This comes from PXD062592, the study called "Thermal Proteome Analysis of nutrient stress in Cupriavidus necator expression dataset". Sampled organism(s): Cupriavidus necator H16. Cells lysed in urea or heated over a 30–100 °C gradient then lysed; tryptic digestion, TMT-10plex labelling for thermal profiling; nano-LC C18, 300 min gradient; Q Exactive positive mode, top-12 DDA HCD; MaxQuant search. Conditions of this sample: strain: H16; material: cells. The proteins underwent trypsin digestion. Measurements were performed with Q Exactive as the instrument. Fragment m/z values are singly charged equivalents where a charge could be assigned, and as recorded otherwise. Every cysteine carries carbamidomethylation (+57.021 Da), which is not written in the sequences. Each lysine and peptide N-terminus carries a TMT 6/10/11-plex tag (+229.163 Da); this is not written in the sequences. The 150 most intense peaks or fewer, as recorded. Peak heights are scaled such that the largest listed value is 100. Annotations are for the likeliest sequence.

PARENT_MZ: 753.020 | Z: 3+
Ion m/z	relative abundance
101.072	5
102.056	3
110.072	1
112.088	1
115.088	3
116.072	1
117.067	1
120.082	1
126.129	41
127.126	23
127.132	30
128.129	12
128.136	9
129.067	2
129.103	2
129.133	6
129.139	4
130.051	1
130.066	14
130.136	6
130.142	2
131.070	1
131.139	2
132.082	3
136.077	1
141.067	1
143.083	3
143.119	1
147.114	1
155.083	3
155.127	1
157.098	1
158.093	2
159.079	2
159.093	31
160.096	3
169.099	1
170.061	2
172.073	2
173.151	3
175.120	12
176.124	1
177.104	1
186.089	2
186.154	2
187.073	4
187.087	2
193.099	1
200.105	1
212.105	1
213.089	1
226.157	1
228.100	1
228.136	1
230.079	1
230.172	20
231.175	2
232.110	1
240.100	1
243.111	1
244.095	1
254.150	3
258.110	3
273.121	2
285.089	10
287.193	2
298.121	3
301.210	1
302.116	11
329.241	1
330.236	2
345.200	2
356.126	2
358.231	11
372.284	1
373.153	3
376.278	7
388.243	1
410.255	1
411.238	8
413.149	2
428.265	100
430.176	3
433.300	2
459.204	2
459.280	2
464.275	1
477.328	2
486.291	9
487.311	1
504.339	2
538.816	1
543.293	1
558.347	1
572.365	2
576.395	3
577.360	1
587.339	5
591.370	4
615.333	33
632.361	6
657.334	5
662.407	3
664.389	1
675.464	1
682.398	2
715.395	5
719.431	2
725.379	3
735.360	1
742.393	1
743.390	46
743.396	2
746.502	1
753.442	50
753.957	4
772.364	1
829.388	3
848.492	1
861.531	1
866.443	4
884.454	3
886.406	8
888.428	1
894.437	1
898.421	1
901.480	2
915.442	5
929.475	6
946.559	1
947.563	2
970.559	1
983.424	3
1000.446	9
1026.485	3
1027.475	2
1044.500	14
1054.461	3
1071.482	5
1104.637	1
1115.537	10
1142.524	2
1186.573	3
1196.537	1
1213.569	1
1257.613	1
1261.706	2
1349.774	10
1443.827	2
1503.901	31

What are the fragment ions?
y1 +R (175.120), y4 +PGV (428.265), y5 +D (543.293), y6 +N (657.334), y7 +D (772.364), y8 +G (829.388), y9 +G (886.406), y10 +N (1000.446), y11 +A (1071.482), y12 +A (1142.524), y13 +A (1213.569), b1 +Q (358.231), b3 +AG (486.291), b4 +E (615.333), b5 +Q (743.390), b6 +W (929.475), b7 +D (1044.500), b8 +A (1115.537), b9 +A (1186.573), b10 +A (1257.613), y1-NH3 (158.093), y4-H2O (410.255), y4-NH3 (411.238), y10-NH3 (983.424), y11-NH3 (1054.461), y13-NH3 (1196.537), b5-H2O (725.379), b7-H2O (1026.485), b7-NH3 (1027.475), a1 (330.236), a4 (587.339), a5 (715.395), a6 (901.480), int. AA-CO (115.088), int. AG (129.067), int. GV-CO (129.103), int. AA (143.083), int. PG (155.083), int. GV (157.098), int. GE-CO (159.079), int. NG (172.073), int. AN (186.089), int. GE (187.073), int. DP (213.089), int. DN (230.079), int. EQ-H2O (240.100), int. ANG (243.111), int. PGV (254.150), int. EQ (258.110), int. WD (302.116), int. WDA (373.153), int. QWD (430.176), Q immonium (101.072), E immonium (102.056), R-NH3 immonium (112.088), W immonium (159.093), intact tag (230.172), reporter (126.129), reporter (127.126), reporter (127.132), reporter (128.129), reporter (128.136), reporter (129.133), reporter (129.139), reporter (130.136), reporter (130.142), reporter (131.139), W immonium iso1 (160.096), y1 iso1 (176.124), intact tag iso1 (231.175)

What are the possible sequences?
QAGEQWDAAANGGDNDPGVR, probability 0.99

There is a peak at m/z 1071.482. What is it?
The signal at m/z 1071.482 corresponds to y11, namely the last 11 residues (ANGGDNDPGVR), charge 1+.